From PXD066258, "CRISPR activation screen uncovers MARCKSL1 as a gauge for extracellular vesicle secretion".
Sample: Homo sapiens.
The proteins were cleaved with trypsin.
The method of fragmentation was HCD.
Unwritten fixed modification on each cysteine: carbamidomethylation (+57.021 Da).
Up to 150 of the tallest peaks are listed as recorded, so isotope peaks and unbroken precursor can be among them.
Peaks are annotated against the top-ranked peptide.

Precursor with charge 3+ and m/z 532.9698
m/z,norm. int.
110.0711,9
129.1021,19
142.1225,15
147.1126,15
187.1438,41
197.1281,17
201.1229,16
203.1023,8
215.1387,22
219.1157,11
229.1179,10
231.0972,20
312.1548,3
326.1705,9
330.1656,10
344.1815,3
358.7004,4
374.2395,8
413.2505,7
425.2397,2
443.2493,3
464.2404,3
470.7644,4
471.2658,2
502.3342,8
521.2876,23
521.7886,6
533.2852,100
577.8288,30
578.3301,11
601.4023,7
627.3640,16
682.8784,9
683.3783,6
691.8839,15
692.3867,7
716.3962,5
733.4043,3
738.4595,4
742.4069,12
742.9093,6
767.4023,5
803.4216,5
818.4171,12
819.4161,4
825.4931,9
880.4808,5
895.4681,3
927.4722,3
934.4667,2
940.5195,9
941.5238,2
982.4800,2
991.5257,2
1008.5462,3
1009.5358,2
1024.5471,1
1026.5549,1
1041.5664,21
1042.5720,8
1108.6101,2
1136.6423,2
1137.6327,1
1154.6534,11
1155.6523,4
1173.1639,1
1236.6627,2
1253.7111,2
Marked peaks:
147.1126	y1
374.2395	y3
502.3342	y4
601.4023	y5
738.4595	y6
825.4931	y7
413.2505	y7(2+)
940.5195	y8
470.7644	y8(2+)
1041.5664	y9
521.2876	y9(2+)
1154.6534	y10
577.8288	y10(2+)
1253.7111	y11
627.3640	y11(2+)
691.8839	y12(2+)
742.4069	y13(2+)
215.1387	b2
344.1815	b3
443.2493	b4
129.1021	y1-H2O
1024.5471	y9-NH3
1136.6423	y10-H2O
682.8784	y12-H2O(2+)
733.4043	y13-H2O(2+)
197.1281	b2-H2O
326.1705	b3-H2O
425.2397	b4-H2O
187.1438	a2
201.1229	internal EV-CO
203.1023	internal TE-CO
229.1179	internal EV
231.0972	internal TE
312.1548	internal TEV-H2O
330.1656	internal TEV
110.0711	Imm-H
471.2658	y8(2+) M+1
521.7886	y9(2+) M+1
578.3301	y10(2+) M+1
683.3783	y12-H2O(2+) M+1
692.3867	y12(2+) M+1
742.9093	y13(2+) M+1
941.5238	y8 M+1
1042.5720	y9 M+1
1155.6523	y10 M+1
Top candidate: LTEVLTDSHVKVQK - 99%
PTMs: none; Theoretical neutral mass: 1595.8883 Da; Error: -0.4 ppm; Cleavages seen: 12 of 13; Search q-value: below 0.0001; From protein: Stalled ribosome sensor GCN1 (GCN1, Q92616); Species: Homo sapiens; Precursor neutral mass: 1595.888 Da; Stretches of unproven order: V12-Q13